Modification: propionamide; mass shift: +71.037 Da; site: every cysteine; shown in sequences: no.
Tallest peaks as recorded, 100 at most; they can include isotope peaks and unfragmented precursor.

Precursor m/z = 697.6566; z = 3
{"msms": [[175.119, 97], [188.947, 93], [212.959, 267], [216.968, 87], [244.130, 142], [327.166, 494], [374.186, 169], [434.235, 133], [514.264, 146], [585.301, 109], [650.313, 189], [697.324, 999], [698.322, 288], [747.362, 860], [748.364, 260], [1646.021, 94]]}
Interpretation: SGVAQAAVDQSDSQPSEASTR
Est. probability: 0.90
Modified residues: none
Cleavages seen: 7 of 20
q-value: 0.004
Taxon: Bos taurus
Peak assignments:
747.362,y7
748.364,y7+i
650.313,y6
374.186,y7^2
514.264,b6
244.130,b3
434.235,y4
585.301,b7
175.119,y1

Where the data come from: Species sampled: Bos taurus. The proteins underwent trypsin digestion. Instrument of acquisition: Q Exactive HF.